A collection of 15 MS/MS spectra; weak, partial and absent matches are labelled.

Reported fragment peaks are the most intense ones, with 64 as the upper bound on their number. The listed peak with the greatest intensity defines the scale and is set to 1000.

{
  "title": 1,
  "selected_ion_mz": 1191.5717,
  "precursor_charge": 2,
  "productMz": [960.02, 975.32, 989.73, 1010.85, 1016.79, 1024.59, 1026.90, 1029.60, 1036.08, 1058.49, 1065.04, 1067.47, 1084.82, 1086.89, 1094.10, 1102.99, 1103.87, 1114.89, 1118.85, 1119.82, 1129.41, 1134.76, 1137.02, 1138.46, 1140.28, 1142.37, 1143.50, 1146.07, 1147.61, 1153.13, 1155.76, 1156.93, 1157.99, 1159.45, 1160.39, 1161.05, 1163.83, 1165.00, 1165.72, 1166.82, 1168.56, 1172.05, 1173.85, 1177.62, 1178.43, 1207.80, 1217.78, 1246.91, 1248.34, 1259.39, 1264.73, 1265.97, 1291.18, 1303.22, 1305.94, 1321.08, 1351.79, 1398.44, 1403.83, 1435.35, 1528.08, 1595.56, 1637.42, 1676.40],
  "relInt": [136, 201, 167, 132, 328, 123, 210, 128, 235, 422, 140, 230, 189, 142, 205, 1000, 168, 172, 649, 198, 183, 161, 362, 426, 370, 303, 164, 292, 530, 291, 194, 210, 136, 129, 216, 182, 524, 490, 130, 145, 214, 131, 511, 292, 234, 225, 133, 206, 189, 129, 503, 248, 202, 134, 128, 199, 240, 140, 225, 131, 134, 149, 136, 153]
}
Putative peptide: NALTGATGSSSDTTPTAAATATTTAAA (60%)
Identified fragments: 1118.85 y13; 1119.82 y13 iso1; 1163.83 b13; 1264.73 b14

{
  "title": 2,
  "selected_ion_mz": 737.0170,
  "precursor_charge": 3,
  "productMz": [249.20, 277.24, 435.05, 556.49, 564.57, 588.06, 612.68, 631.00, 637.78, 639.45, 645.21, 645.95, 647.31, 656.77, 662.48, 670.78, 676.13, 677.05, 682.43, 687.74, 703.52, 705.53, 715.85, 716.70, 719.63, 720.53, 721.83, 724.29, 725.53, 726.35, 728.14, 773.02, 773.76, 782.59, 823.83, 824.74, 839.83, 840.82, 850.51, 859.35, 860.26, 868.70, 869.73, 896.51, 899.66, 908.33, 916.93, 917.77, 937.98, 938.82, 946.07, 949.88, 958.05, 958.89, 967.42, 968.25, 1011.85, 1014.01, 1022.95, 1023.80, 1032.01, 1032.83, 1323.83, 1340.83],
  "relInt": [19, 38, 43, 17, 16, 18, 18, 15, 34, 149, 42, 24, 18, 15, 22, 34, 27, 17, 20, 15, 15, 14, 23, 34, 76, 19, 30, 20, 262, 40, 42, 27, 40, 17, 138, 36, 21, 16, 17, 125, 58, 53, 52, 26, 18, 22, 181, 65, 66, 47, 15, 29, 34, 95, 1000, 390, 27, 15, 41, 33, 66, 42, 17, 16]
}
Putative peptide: FETDATNGTAHFLEHMIFK (99%)
Residues the ladder does not order: F1-E2, G8-I17, F18-K19
Identified fragments: 637.78 b12-H2O++; 715.85 y12++; 773.02 y13++; 823.83 y14++; 859.35 y15++; 916.93 y16++; 958.89 b17++; 967.42 y17++

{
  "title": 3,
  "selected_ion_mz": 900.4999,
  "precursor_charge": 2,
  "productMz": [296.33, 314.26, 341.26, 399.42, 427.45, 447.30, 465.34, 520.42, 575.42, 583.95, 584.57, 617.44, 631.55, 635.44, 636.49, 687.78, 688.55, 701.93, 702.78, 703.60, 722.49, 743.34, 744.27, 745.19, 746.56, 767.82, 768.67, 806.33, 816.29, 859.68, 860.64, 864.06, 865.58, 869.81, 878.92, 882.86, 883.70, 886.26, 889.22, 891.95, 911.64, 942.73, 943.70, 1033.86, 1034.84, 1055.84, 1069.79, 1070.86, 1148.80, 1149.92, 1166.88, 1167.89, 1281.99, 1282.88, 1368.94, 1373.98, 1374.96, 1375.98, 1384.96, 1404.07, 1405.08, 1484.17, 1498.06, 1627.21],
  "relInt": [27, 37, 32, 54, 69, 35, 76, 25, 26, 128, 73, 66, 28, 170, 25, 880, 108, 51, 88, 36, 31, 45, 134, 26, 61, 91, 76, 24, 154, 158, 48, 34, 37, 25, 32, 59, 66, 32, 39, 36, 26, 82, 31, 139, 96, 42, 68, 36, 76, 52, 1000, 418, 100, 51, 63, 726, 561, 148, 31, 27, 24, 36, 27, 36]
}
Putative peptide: LSIIPQDPTLFEGTIR (90%)
Residues the ladder does not order: L1-I3, P5-Q6, P8-L10, E12-R16
Identified fragments: 296.33 b3-H2O; 314.26 b3; 399.42 a4; 427.45 b4; 575.42 y5; 635.44 b6-NH3; 636.49 b6-NH3 iso1; 687.78 y12++; 722.49 y6; 744.27 y13++; 767.82 b7; 891.95 precursor-H2O++; 1033.86 y9; 1034.84 y9 iso1; 1148.80 y10; 1149.92 y10 iso1; 1373.98 y12; 1374.96 y12 iso1

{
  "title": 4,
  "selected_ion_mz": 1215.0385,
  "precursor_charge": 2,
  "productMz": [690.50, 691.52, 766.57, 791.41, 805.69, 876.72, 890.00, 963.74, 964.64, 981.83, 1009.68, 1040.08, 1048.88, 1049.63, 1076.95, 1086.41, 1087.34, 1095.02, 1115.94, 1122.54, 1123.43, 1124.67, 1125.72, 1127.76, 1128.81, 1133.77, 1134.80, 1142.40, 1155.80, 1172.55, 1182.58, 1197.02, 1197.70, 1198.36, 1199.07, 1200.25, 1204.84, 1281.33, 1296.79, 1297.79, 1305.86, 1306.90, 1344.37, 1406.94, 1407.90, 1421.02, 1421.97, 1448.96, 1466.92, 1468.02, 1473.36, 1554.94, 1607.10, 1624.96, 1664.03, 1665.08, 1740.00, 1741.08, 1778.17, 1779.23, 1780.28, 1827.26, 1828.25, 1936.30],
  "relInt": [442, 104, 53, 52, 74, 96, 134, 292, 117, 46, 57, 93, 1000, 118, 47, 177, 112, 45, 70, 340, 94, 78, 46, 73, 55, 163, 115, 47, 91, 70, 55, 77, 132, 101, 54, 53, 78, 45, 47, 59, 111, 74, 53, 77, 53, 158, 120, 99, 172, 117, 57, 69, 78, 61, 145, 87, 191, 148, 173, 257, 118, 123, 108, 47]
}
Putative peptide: GEFPGDYGWDTAGLSADPEAFAR (99%)
Residues the ladder does not order: G1-F3, P4-D6, P18-R23
Identified fragments: 690.50 y6; 691.52 y6 iso1; 766.57 b7; 876.72 y8; 963.74 y9; 964.64 y9 iso1; 1009.68 b9; 1048.88 y20++; 1076.95 y10; 1115.94 y11-H2O; 1124.67 b10; 1125.72 b10 iso1; 1133.77 y11; 1134.80 y11 iso1; 1197.70 a11; 1204.84 y12; 1296.79 b12; 1305.86 y13; 1306.90 y13 iso1; 1421.02 y14; 1421.97 y14 iso1; 1448.96 b14-H2O; 1466.92 b14; 1468.02 b14 iso1; 1607.10 y15; 1624.96 b16; 1664.03 y16; 1665.08 y16 iso1; 1740.00 b17; 1741.08 b17 iso1; 1827.26 y17; 1828.25 y17 iso1

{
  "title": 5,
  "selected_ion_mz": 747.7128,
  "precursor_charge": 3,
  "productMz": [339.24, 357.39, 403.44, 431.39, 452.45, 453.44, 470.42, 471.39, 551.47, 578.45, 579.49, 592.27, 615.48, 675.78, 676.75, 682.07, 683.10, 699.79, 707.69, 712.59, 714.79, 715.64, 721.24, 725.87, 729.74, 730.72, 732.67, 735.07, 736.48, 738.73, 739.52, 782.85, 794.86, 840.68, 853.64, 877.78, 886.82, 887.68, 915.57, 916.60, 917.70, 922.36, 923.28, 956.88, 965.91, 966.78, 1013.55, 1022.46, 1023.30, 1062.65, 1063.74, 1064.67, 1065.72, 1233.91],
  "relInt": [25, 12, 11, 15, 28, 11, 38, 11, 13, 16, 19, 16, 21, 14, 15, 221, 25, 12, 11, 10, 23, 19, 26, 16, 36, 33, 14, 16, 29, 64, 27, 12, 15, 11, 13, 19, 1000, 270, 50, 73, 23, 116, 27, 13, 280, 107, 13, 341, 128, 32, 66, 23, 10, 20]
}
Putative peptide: VVISAPSEDAPM(ox)FVVGVNHEK (90%)
Residues the ladder does not order: P6-E8, D9-K21
Identified fragments: 470.42 b5; 471.39 b5 iso1; 682.07 y19+++; 714.79 y20+++; 729.74 y13++; 886.82 y16++; 922.36 y17++; 965.91 y18++; 1022.46 y19++; 1062.65 y20-H2O++

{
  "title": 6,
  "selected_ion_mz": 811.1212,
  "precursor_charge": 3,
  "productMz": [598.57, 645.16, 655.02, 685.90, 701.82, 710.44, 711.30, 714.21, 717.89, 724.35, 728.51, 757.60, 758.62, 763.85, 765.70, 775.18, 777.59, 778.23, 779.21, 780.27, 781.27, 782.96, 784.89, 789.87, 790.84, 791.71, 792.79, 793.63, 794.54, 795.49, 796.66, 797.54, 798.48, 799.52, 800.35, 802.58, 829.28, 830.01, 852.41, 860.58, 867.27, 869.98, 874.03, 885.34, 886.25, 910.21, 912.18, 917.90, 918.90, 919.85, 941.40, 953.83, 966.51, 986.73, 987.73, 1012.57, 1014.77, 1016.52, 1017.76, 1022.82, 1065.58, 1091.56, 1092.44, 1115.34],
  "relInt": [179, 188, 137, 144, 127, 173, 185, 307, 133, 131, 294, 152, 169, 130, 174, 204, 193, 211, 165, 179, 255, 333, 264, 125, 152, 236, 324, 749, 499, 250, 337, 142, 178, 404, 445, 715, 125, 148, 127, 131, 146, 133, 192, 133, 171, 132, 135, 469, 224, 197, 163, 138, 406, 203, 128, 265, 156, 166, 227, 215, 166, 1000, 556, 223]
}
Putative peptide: HIHLSLVANPSHLEAVDPVVVGK (85%)
Residues the ladder does not order: H1-I2, L4-V7, A8-L13, A15-D17, P18-K23
Identified fragments: 598.57 y6; 775.18 b14++; 800.35 b7; 917.90 b17++; 966.51 y19++ or b18++; 1012.57 y10; 1022.82 y20++; 1091.56 y21++

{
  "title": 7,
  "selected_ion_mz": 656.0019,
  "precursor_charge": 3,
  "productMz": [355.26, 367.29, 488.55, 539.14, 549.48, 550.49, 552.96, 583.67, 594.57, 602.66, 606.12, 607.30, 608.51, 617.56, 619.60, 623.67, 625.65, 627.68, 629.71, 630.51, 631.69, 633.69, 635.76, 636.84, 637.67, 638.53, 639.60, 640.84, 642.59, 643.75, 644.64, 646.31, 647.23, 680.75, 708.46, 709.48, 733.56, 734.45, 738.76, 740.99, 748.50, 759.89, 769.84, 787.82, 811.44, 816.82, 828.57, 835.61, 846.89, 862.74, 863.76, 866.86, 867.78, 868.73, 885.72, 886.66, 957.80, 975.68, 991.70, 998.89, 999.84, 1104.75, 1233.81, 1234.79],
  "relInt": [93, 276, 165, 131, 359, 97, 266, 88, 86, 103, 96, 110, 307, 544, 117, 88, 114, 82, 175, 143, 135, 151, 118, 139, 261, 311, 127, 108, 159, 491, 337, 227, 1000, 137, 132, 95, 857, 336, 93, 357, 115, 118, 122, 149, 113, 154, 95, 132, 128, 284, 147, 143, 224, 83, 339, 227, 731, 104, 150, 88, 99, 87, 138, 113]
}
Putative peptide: DKESFTPSVIEPSFGIGR (99%)
Residues the ladder does not order: D1-F5, P7-V9, P12-S13, F14-G15, I16-R18
Identified fragments: 488.55 y9++; 549.48 y5; 550.49 y5 iso1; 552.96 b10++; 607.30 b5; 608.51 b11-H2O++; 617.56 b11++; 680.75 y13++; 708.46 b6; 733.56 y7; 734.45 y7 iso1; 811.44 b15++; 862.74 y8; 863.76 y8 iso1; 975.68 y9; 991.70 b9; 1104.75 b10; 1233.81 b11; 1234.79 b11 iso1

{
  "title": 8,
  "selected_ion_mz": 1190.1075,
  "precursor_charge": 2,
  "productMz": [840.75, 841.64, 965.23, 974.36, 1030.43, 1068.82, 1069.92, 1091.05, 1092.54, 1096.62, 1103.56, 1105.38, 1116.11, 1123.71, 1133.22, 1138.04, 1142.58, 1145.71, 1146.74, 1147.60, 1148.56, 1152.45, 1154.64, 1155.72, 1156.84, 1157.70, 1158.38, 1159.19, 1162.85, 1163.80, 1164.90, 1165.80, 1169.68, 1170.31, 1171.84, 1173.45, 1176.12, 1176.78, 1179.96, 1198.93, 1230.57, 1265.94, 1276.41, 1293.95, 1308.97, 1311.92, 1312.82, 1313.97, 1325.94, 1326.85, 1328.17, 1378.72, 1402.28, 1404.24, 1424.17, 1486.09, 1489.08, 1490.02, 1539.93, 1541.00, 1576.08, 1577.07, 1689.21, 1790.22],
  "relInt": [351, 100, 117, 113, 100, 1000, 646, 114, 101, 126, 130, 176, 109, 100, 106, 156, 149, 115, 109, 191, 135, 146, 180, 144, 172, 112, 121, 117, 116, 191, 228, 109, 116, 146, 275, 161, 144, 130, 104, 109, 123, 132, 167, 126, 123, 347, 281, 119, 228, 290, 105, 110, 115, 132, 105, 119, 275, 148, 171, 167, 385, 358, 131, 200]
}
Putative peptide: VAAQGYTLSYQEPMPVEQLVR (90%)
Protein: Proteasome subunit alpha type (SELMODRAFT_178123, D8QW83)
Residues the ladder does not order: V1-A2, A3-Y6, Q11-E12, P13-M14, P15-R21
Identified fragments: 840.75 y7; 841.64 y7 iso1; 1068.82 y9; 1069.92 y9 iso1; 1105.38 y19++; 1164.90 b11-H2O; 1293.95 b12-H2O; 1311.92 b12; 1312.82 b12 iso1; 1325.94 y11; 1489.08 y12; 1490.02 y12 iso1; 1539.93 b14; 1541.00 b14 iso1; 1576.08 y13; 1577.07 y13 iso1; 1689.21 y14; 1790.22 y15

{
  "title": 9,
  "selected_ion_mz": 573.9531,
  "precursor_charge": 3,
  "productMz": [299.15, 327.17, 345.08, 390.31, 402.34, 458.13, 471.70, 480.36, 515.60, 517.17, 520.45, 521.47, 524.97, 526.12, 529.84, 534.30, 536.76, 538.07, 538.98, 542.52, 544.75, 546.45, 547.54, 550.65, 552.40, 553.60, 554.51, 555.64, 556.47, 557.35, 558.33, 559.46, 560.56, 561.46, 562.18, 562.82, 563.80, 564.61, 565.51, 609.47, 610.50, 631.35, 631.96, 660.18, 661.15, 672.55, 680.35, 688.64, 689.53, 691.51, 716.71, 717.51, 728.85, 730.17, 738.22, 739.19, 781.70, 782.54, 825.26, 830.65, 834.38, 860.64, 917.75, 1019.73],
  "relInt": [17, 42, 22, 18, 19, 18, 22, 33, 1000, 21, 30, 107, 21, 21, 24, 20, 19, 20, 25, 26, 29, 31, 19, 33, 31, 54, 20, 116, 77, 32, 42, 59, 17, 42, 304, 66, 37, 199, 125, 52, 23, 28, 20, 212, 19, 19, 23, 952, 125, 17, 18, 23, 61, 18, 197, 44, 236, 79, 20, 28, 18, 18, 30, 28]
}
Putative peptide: ASSVGGGSPWYGPDRVK (99%)
Residues the ladder does not order: A1-S2, S3-V4, G7-S8, P9-P13, D14-K17
Identified fragments: 345.08 b4; 517.17 y4; 521.47 y15+++; 559.46 y9++; 631.35 y11++; 660.18 y12++ or b14++; 688.64 y13++; 738.22 y14++ or b15++; 781.70 y15++

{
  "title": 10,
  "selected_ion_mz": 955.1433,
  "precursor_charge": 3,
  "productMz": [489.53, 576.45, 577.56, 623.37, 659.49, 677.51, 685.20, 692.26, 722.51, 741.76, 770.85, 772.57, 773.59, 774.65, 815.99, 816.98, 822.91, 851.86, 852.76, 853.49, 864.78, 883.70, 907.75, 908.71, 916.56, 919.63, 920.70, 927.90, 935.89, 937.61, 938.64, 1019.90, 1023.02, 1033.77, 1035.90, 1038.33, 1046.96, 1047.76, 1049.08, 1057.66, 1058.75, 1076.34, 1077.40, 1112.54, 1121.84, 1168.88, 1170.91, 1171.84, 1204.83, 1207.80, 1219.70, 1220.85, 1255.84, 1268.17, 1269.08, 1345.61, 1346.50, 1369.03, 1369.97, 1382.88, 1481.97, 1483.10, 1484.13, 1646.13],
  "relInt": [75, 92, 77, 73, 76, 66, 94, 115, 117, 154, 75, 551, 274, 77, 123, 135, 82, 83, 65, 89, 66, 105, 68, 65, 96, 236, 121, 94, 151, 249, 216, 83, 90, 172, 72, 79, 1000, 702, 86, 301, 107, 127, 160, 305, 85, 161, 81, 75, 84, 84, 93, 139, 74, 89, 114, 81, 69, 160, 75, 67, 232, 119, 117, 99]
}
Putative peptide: DPDPVVFLENELLYGENFPVSSQVR (99%)
Residues the ladder does not order: D1-D3, P4-V5, F7-L8, E9-E11, P19-V20, S22-V24
Identified fragments: 489.53 y4; 576.45 y5; 623.37 b6; 685.20 b12++; 692.26 y12++; 741.76 b13++; 772.57 y7; 773.59 y7 iso1; 851.86 b15++; 883.70 b8; 919.63 y8; 920.70 y8 iso1; 1033.77 y9; 1046.96 b18++; 1112.54 y19-H2O++; 1170.91 y20++; 1219.70 y11; 1255.84 b11; 1269.08 y22++; 1345.61 b24++; 1382.88 y12; 1481.97 b13; 1483.10 b13 iso1

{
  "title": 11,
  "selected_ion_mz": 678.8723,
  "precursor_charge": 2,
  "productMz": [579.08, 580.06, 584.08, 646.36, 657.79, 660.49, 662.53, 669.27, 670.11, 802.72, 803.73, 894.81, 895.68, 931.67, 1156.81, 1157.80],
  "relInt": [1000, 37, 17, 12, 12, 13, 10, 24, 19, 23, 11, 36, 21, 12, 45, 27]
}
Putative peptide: TVPGAGATEIELAK (60%)
Identified fragments: 579.08 y12++; 1156.81 y12; 1157.80 y12 iso1

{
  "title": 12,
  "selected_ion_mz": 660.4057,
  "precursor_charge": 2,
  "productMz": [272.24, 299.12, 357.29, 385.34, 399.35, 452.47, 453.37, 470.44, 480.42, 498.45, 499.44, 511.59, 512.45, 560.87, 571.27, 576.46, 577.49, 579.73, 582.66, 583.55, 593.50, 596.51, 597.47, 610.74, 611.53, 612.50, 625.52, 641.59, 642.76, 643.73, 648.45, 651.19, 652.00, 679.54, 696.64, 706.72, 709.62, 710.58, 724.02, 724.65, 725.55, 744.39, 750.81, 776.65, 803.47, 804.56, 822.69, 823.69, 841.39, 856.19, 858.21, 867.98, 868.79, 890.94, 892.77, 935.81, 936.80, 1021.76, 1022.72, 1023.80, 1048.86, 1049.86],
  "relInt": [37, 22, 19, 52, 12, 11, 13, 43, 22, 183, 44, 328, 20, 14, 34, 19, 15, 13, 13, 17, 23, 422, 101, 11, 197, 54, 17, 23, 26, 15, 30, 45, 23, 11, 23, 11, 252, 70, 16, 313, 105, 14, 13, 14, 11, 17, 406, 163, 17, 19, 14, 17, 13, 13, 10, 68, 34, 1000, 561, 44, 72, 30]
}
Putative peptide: GVDLIIIPAGVPR (99%)
Residues the ladder does not order: G1-L4, A9-R13
Identified fragments: 385.34 b4; 470.44 a5; 480.42 b5-H2O; 498.45 b5; 499.44 y5; 593.50 b6-H2O; 596.51 y6; 597.47 y6 iso1; 611.53 b6; 612.50 b6 iso1; 696.64 a7; 709.62 y7; 710.58 y7 iso1; 724.65 b7; 725.55 b7 iso1; 822.69 y8; 823.69 y8 iso1; 935.81 y9; 936.80 y9 iso1

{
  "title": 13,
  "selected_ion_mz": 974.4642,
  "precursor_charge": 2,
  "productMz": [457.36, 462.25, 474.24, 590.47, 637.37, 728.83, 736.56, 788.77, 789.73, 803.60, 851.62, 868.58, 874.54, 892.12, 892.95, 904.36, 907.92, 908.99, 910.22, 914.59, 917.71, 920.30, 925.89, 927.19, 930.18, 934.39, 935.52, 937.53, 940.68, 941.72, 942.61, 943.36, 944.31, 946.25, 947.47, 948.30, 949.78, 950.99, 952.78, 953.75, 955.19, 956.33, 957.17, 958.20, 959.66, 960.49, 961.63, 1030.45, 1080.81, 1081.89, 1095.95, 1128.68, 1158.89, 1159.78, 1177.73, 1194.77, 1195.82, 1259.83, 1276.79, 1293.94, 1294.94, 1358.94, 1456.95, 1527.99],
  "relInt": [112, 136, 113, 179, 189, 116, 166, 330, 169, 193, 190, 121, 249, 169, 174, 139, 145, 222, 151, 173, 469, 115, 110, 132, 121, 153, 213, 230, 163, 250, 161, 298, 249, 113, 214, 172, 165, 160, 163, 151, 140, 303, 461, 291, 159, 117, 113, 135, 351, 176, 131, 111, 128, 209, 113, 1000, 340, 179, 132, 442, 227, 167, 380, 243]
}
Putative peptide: SLGYAYVNYNNVQDATR (99%)
Protein: Polyadenylate-binding protein (SELMODRAFT_10868, D8QQ78)
Residues the ladder does not order: S1-Y4, Q13-R17
Identified fragments: 590.47 y5; 736.56 b7-H2O; 803.60 y7; 851.62 b8-NH3; 868.58 b8; 917.71 y8; 1080.81 y9; 1081.89 y9 iso1; 1128.68 b10-NH3; 1177.73 y10-NH3; 1194.77 y10; 1195.82 y10 iso1; 1259.83 b11; 1276.79 y11-NH3; 1293.94 y11; 1294.94 y11 iso1; 1358.94 b12; 1456.95 y12; 1527.99 y13

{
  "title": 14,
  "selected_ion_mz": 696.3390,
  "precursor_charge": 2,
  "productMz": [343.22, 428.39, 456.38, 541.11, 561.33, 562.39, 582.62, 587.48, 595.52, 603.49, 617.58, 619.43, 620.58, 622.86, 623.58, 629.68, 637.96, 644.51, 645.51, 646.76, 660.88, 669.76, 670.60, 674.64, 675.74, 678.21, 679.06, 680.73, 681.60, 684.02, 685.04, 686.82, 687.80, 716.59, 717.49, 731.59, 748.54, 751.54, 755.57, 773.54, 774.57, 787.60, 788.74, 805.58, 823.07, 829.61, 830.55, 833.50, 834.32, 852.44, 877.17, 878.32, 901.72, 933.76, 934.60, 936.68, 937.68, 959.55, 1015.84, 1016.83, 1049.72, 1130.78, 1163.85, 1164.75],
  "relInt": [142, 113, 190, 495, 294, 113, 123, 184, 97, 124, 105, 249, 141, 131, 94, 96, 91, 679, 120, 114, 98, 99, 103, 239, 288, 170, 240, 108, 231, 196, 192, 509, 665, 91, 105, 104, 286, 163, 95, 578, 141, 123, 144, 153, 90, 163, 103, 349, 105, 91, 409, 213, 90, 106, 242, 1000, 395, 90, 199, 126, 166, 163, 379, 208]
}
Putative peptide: VENLYEGPLDDK (99%)
Residues the ladder does not order: V1-E2, P8-D10, D11-K12
Identified fragments: 343.22 b3; 428.39 a4; 456.38 b4; 582.62 y10++; 587.48 y5; 619.43 b5; 644.51 y6; 645.51 y6 iso1; 687.80 precursor-H2O++; 748.54 b6; 755.57 y7-H2O; 773.54 y7; 774.57 y7 iso1; 787.60 b7-H2O; 805.58 b7; 936.68 y8; 937.68 y8 iso1; 1049.72 y9; 1130.78 b10; 1163.85 y10; 1164.75 y10 iso1

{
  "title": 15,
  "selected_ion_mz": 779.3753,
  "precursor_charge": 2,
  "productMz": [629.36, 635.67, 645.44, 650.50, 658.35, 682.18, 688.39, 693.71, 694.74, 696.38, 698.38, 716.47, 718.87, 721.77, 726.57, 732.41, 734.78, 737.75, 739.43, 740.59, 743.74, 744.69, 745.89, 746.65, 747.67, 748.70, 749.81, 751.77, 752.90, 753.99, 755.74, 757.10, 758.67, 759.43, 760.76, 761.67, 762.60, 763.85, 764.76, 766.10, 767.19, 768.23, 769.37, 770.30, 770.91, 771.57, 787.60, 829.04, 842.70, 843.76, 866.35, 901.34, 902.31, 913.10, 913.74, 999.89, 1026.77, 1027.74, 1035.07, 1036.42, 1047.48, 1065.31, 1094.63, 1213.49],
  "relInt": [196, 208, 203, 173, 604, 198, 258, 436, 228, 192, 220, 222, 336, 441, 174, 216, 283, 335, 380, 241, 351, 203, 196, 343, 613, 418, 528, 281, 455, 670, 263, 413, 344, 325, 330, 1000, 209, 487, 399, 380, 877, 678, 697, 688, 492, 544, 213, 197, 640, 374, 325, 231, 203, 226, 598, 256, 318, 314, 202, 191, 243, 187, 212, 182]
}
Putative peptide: DTDEALAALSETGHK (90%)
Residues the ladder does not order: D1-A5, S10-K15
Identified fragments: 645.44 b6; 658.35 y6; 698.38 b7-H2O; 716.47 b7; 771.57 y7; 787.60 b8; 842.70 y8; 843.76 y8 iso1; 913.74 y9; 1026.77 y10

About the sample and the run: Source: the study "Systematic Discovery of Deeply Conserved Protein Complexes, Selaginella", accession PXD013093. Sample species: Selaginella moellendorffii. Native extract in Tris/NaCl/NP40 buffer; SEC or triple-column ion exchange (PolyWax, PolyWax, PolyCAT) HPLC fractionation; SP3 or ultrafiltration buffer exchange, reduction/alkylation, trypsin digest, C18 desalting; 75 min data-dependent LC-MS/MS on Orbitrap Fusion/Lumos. The digest was prepared with trypsin. Data were collected on Orbitrap Fusion Lumos. Fragments were measured at unit resolution, so match them within 0.5 m/z.